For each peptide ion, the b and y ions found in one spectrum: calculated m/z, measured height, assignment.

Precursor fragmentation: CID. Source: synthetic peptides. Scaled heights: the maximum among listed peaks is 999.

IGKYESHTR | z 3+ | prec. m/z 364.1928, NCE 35
- 171.113;250 b2+
- 175.119;40 y1+
- 207.116;30 y3++
- 250.632;170 y4++
- 276.167;60 y2+
- 299.208;30 b3+
- 315.154;10 y5++
- 396.685;90 y6++
- 408.206;10 b7++
- 413.226;30 y3+
- 460.733;170 y7++
- 489.244;999 y8++
- 500.258;50 y4+
- 591.314;40 b5+
- 629.300;30 y5+
- 792.363;60 y6+

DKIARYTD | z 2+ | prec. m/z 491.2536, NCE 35
- 214.629;20 b4++
- 235.092;110 y2+
- 244.129;240 b2+
- 277.632;20 y4++
- 313.151;20 y5++
- 357.213;280 b3+
- 369.693;50 y6++
- 374.211;110 b6++
- 398.156;50 y3+
- 424.735;759 b7++
- 428.250;70 b4+
- 433.740;999 y7++
- 554.257;100 y4+
- 584.352;70 b5+
- 625.294;949 y5+
- 738.378;999 y6+
- 747.415;80 b6+
- 848.462;60 b7+
- 866.473;10 y7+

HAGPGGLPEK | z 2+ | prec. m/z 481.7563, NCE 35
- 147.113;30 y1+
- 209.103;509 b2+
- 266.125;60 b3+
- 276.155;20 y2+
- 349.198;20 y7++
- 373.208;340 y3+
- 543.314;10 y5+
- 590.305;380 b7+
- 600.335;20 y6+
- 687.357;20 b8+
- 697.388;180 y7+
- 754.409;999 y8+
- 816.400;160 b9+
- 825.446;350 y9+